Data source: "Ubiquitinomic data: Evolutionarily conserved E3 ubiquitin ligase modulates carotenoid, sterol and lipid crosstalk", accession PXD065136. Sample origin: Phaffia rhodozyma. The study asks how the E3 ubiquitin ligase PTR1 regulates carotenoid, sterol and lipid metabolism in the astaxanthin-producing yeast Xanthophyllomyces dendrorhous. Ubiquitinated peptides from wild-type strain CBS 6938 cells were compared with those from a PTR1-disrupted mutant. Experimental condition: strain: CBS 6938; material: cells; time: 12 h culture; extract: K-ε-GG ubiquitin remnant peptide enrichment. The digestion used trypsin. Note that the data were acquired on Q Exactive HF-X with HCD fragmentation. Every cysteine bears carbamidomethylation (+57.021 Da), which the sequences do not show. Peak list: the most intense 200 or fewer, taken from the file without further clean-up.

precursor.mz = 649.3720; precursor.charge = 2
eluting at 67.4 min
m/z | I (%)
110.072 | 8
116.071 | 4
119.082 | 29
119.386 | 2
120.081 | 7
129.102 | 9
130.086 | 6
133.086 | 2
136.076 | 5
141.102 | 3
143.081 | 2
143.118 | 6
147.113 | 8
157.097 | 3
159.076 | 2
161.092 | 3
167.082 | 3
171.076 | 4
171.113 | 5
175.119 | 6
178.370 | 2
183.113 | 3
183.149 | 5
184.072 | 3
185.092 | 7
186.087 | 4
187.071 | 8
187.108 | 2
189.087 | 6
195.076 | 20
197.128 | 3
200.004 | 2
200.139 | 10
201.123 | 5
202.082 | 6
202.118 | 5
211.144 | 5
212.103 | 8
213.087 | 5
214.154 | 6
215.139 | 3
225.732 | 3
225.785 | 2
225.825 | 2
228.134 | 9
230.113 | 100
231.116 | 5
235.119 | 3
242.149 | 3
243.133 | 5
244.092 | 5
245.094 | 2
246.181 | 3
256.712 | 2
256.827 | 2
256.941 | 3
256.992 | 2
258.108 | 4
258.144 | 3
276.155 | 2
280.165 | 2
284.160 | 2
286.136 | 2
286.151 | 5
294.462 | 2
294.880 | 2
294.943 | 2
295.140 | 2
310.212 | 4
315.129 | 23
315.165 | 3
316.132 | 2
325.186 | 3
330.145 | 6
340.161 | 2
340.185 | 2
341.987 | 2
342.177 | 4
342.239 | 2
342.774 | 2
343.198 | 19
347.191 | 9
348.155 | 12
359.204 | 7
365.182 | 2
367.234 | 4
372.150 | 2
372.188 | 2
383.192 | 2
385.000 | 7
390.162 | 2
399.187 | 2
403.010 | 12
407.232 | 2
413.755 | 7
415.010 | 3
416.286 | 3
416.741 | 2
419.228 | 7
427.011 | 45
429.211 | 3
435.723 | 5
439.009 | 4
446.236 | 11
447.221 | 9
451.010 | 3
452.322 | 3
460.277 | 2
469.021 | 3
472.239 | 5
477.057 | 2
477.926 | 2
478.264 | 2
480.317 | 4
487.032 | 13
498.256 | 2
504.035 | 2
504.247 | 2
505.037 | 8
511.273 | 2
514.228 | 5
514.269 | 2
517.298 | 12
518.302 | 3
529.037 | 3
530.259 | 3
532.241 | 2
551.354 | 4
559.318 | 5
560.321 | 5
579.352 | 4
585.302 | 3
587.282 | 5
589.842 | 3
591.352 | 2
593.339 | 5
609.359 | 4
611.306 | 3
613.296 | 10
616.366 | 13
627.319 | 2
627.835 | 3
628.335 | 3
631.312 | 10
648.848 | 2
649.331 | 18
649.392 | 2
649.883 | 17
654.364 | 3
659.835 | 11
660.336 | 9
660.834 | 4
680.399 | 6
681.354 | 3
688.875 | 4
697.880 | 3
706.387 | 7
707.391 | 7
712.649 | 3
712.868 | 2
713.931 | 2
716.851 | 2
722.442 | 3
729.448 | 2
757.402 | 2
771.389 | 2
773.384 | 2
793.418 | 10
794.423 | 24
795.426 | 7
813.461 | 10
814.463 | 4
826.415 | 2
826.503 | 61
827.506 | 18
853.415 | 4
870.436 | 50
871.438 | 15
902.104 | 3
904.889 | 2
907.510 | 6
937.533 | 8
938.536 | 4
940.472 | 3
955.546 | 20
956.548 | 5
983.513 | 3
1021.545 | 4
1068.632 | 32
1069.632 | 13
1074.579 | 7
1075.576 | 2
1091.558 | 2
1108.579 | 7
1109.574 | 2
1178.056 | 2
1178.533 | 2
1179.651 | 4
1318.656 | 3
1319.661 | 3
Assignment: TQIEPIVGIAEK
Confidence in the match: very strong
Molecular formula: C58H100N14O19
Error: +0.4 ppm
Cleavages seen: 10 of 11
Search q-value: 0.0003
Protein match: Acetyl CoA carboxylase (A0A0F7SL53)
Residues: 880-891
Taxon: Phaffia rhodozyma
Identified fragments: 129.10: y1-H2O+ | 130.09: y1-NH3+ | 147.11: y1+ | 202.12: a2+ | 212.10: b2-H2O+ | 213.09: b2-NH3+ | 230.11: b2+ | 231.12: b2+ iso1 | 242.15: int. GIA | 258.14: y2-H2O+ | 276.16: y2+ | 310.21: int. PIV | 325.19: b3-H2O+ | 340.19: int. IEP | 343.20: b3+ | 347.19: y3+ | 367.23: int. PIVG | 413.76: y8++ | 460.28: y4+ | 472.24: b4+ | 480.32: int. PIVGI | 517.30: y5+ | 518.30: y5+ iso1 | 551.35: int. PIVGIA | 589.84: y11-H2O++ | 616.37: y6+ | 729.45: y7+ | 826.50: y8+ | 827.51: y8+ iso1 | 937.53: y9-H2O+ | 938.54: y9-H2O+ iso1 | 955.55: y9+ | 956.55: y9+ iso1 | 1068.63: y10+ | 1069.63: y10+ iso1 | 1179.65: y11-NH3+